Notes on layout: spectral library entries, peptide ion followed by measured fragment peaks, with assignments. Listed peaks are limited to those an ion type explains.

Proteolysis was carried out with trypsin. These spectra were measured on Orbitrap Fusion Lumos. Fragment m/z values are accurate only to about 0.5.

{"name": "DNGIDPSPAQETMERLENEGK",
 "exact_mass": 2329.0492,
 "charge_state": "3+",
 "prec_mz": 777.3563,
 "mz_values": [230.08,287.18,732.38,743.34,771.55,807.65,816.68,860.14,899.71,908.70,965.74,1022.79,1105.67,1206.64,1335.65,1463.70,1631.80],
 "intensity_values": [7,15,5,5,4,11,58,17,12,100,44,7,5,11,9,6,10],
 "ion": ["b2","b3","y12^2+","b14^2+","prec-18^3+","y14-18^2+","y14^2+","y15^2+","y16-18^2+","y16^2+","y17^2+","y18^2+","y9","y10","y11","y12","y14"]}
Conf.: 99%

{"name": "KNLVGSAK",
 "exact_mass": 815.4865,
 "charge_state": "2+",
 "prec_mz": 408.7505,
 "mz_values": [200.22,218.22,226.17,228.23,305.25,339.22,362.29,438.34,461.32,462.48,571.36,574.40,653.41,670.42,671.51,688.45],
 "intensity_values": [4,5,10,12,8,8,39,4,32,6,5,44,7,15,8,100],
 "ion": ["y2-18","y2","b2-17","b4^2+","y3","b3-17","y4","b4-17","y5","y5 13C","a6","y6","b7-17","b7","b7 13C","y7"]}
Conf.: 99%

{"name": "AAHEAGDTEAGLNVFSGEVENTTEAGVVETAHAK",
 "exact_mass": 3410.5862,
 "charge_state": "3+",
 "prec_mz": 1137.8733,
 "mz_values": [280.18,355.26,409.25,426.33,480.27,505.82,510.28,527.34,537.30,562.44,619.50,638.48,652.37,656.40,669.05,753.40,755.46,854.55,864.40,882.43,911.55,928.56,953.47,982.60,992.49,1010.47,1038.69,1093.60,1095.58,1111.64,1123.56,1194.68,1212.70,1219.65,1237.61,1308.70,1313.72,1318.68,1336.69,1427.76,1466.83,1483.77,1538.78,1556.82,1570.83,1638.81,1655.89,1756.86,1784.89,1841.93,1855.91,1910.96,1928.96,1984.98],
 "intensity_values": [16,23,31,16,20,14,11,30,11,16,37,11,24,42,59,19,61,27,26,50,91,13,62,93,16,87,12,15,32,62,72,23,99,13,93,15,59,17,100,82,15,54,44,94,21,13,45,36,11,41,22,14,53,15],
 "ion": ["b3","y3","b4","y4","b5","b11^2+","y5-17","y5","b6","b12^2+","b13^2+","y6-18","b7","y6","b14^2+","b8","y7","y8","b9-18","b9","y9","b19^2+","b10","y10","b11-18","b11","y20^2+","y11-18","a12","y11","b12","y12-18","y12","b13-18","b13","a14","y13","b14-18","b14","y14","y29^2+","b15","y15-18","y15","b16","y16-17","y16","b18","y17","y18","b19","y19-18","y19","b20"]}
Conf.: 99%

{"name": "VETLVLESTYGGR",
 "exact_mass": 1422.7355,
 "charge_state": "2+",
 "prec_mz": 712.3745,
 "mz_values": [215.23,229.18,312.17,330.25,415.34,425.35,443.37,452.28,453.42,514.43,542.47,553.40,640.36,751.41,769.37,864.41,882.46,963.48,981.54,1094.65,1195.72,1324.70],
 "intensity_values": [4,12,11,15,4,12,8,5,2,3,4,7,21,5,46,3,100,4,67,27,33,3],
 "ion": ["y2-17","b2","b3-18","b3","a4","b4-18","b4","y4","y4 13C","a5","b5","y5","y6","y7-18","y7","y8-18","y8","y9-18","y9","y10","y11","y12"]}
Conf.: 99%